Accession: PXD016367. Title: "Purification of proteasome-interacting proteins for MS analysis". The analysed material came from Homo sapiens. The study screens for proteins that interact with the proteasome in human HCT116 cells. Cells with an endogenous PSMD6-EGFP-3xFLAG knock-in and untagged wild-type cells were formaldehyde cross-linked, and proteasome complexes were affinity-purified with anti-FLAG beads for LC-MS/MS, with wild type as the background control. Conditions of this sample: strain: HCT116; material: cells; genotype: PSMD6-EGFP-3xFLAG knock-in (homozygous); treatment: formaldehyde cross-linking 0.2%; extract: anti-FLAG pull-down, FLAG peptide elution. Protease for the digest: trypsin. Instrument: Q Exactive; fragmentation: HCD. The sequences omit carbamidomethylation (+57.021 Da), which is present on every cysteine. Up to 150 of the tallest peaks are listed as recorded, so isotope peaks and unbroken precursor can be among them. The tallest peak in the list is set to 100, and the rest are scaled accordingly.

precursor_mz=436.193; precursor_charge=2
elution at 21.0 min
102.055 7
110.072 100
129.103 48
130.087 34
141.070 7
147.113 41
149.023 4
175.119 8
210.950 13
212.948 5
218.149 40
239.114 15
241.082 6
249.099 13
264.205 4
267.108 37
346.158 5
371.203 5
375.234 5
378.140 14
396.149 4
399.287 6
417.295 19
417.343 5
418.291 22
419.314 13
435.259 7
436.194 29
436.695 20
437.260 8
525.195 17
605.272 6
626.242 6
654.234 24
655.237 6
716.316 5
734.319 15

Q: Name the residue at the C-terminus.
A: The residue is lysine (K).

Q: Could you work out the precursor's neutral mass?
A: 870.371 Da, found by subtracting 1.00728 from the m/z and multiplying the difference by 2.

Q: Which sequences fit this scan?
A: HEEEEAK - 99%

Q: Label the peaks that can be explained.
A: {"102.055": "imm. E", "110.072": "imm. H", "129.103": "y1-H2O", "130.087": "y1-NH3", "147.113": "y1", "218.149": "y2", "239.114": "a2", "249.099": "b2-H2O", "267.108": "b2", "378.140": "b3-H2O", "396.149": "b3", "436.194": "precursor 2+", "436.695": "precursor 2+ 13C", "525.195": "b4", "605.272": "y5", "626.242": "a5", "654.234": "b5", "655.237": "b5 13C", "716.316": "y6-H2O", "734.319": "y6"}

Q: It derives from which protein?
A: Proteasome subunit alpha type-4 (PSMA4, P25789), residues 240 to 246.